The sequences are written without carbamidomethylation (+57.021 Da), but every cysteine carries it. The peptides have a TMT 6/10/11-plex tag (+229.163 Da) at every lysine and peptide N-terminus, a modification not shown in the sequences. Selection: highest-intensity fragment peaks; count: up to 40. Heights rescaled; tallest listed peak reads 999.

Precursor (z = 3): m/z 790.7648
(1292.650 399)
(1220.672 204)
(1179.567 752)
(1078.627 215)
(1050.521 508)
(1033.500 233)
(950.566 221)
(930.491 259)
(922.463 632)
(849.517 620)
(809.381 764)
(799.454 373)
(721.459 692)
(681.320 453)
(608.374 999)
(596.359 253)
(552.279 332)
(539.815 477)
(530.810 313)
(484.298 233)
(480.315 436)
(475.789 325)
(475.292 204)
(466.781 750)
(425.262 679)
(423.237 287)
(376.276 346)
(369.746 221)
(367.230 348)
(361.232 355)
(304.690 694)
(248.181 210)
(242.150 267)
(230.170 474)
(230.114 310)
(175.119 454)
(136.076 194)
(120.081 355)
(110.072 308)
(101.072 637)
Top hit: HLQLQTQLEQLQEETFR
Confidence in the match: 0.99
PTMs: only the fixed ones | Molecular formula: C101[13C]4H169N28[15N]O33 | Matched intensity: 87% | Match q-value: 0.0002
Fragment ions:
* 101.07 = imm. Q
* 110.07 = imm. H
* 120.08 = imm. F
* 175.12 = y1
* 230.11 = int QT
* 230.17 = tag ion
* 242.15 = int LQ
* 304.69 = b3²⁺
* 361.23 = b4²⁺
* 367.23 = b1
* 423.24 = y3
* 425.26 = b5²⁺
* 466.78 = b6-H2O²⁺
* 475.79 = b6²⁺
* 480.32 = b2
* 530.81 = b7-H2O²⁺
* 539.82 = b7²⁺
* 552.28 = y4
* 596.36 = b8²⁺
* 608.37 = b3
* 681.32 = y5
* 721.46 = b4
* 809.38 = y6
* 849.52 = b5
* 922.46 = y7
* 950.57 = b6
* 1033.50 = y8-NH3
* 1050.52 = y8
* 1078.63 = b7
* 1179.57 = y9
* 1292.65 = y10

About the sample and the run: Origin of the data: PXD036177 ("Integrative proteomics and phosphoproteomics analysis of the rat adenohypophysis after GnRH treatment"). Species of origin: Rattus norvegicus. Experimental condition: material: adenohypophysis; multiplexed conditions: negative control and GnRH (gonadorelin) treated. The sample was digested using trypsin. Acquisition details: instrument Q Exactive HF, fragmentation HCD.